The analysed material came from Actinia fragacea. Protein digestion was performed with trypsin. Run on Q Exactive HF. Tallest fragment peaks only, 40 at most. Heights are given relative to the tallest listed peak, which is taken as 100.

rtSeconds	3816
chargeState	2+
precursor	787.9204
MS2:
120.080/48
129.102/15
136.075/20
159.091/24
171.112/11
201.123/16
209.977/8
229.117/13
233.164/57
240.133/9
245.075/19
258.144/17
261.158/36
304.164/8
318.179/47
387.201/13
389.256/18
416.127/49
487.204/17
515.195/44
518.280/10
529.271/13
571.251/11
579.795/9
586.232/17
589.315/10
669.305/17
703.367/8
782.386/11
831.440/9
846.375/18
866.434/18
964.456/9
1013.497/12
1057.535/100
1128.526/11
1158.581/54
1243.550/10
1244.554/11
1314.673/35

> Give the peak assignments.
[(518.280, "y4"), (589.315, "y5 +A"), (831.440, "y7 +IE"), (1057.535, "y9 +PE"), (529.271, "y9++"), (1158.581, "y10 +T"), (579.795, "y10++"), (1314.673, "y12 +GV"), (261.158, "b2 +LF"), (318.179, "b3 +G"), (129.102, "y1-H2O"), (258.144, "y2-H2O"), (233.164, "a2"), (201.123, "internal-VT"), (304.164, "internal-FGV"), (669.305, "internal-PEIEAE"), (120.080, "immonium F")]

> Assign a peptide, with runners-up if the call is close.
LFGVTPEIEAEIEK
Confidence: very strong, 99%

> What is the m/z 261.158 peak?
That's b2 at m/z 261.158, in other words the first 2 residues (LF), charge 1+.